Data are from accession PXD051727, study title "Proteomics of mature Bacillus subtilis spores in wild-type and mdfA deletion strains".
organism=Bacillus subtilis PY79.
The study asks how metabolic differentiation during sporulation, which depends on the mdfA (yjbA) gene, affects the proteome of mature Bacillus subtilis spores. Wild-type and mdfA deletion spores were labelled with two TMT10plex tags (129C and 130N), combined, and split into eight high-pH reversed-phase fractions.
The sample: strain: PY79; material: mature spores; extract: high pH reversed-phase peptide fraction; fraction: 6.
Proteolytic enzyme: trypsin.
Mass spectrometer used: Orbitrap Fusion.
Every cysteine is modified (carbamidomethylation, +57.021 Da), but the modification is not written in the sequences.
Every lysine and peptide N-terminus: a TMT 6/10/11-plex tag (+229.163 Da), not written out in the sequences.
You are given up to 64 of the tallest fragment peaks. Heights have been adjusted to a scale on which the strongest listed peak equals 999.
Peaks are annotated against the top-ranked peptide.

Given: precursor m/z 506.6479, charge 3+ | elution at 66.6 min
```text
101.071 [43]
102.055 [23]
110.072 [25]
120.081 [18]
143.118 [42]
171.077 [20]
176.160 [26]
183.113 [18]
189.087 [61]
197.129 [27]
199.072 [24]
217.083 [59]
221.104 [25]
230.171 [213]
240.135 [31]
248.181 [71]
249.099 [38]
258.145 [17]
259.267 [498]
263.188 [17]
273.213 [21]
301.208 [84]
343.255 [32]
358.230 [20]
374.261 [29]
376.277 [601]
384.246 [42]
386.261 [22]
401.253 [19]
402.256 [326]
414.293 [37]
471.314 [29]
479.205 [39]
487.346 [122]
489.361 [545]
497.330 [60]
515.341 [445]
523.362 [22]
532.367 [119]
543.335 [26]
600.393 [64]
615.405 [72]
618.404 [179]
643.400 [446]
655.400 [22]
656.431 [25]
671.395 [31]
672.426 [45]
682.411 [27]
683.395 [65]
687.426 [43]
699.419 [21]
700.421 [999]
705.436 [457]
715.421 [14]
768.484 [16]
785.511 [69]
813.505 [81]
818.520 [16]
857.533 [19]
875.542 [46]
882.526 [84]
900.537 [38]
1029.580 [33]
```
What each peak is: 376.277 y1, 489.361 y2, 618.404 y3, 705.436 y4, 818.520 y5, 875.542 y6, 301.208 b1, 402.256 b2, 515.341 b3, 643.400 b4, 700.421 b5, 813.505 b6, 900.537 b7, 1029.580 b8, 600.393 y3-H2O, 687.426 y4-H2O, 401.253 y5-NH3 2+, 857.533 y6-H2O, 384.246 b2-H2O, 497.330 b3-H2O, 682.411 b5-H2O, 683.395 b5-NH3, 882.526 b7-H2O, 273.213 a1, 374.261 a2, 487.346 a3, 615.405 a4, 672.426 a5, 785.511 a6, 189.087 int. SE-CO, 199.072 int. SE-H2O, 217.083 int. SE, 240.135 int. GLS-H2O, 258.145 int. GLS, 101.071 immonium Q, 102.055 immonium E, 230.171 tag ion
Best hit: ATLQGLSELK (0.99)
Calculated monoisotopic mass: 1516.9230 Da
Cleavages seen: 9 of 9
Precursor neutral mass: 1516.922 Da
Stretches of unproven order: none